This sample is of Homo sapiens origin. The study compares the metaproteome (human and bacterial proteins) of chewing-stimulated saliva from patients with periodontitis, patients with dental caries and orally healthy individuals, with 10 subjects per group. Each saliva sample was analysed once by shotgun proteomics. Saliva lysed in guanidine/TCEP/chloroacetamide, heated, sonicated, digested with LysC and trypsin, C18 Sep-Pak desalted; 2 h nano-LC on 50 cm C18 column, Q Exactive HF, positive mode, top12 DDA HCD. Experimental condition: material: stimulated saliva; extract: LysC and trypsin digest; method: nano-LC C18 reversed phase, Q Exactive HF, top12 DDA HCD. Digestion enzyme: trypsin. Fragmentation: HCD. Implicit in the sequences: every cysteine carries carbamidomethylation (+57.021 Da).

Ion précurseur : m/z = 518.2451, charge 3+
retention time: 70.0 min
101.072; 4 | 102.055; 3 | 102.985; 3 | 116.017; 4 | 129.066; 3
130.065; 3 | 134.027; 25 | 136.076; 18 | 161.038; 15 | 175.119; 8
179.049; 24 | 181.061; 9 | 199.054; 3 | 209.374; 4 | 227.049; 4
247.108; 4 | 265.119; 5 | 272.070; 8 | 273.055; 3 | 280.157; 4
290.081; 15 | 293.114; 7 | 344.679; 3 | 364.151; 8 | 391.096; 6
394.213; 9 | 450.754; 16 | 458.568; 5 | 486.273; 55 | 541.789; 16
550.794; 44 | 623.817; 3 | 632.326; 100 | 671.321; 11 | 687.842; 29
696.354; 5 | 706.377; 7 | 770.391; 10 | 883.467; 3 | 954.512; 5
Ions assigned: 175.12 is y1 +R, 280.16 is y4++ +NNR, 344.68 is y5++ +E, 394.21 is y6++ +V, 450.75 is y7++ +L, 486.27 is y8++ +A, 550.79 is y9++ +E, 632.33 is y10++ +Y, 290.08 is b2 +CQ(+0.98), 671.32 is y5-NH3, 770.39 is y6-NH3, 883.47 is y7-NH3, 954.51 is y8-NH3, 541.79 is y9-H2O++, 623.82 is y10-NH3++, 687.84 is y11-H2O++, 272.07 is b2-H2O, 273.06 is b2-NH3, 265.12 is int Q(+0.98)Y-CO, 293.11 is int Q(+0.98)Y, 364.15 is int YEA, 102.06 is E immonium, 136.08 is Y immonium
Peptide call: CQ(+0.98)YEALVENNRR
Conf.: 99%
Next best: none
Molecular formula: C63H101N21O23S
Backbone bonds with an ion: 8 of 11
Protein: Keratin, type I cuticular Ha6 (KRT36, O76013)
Position in protein: 267-278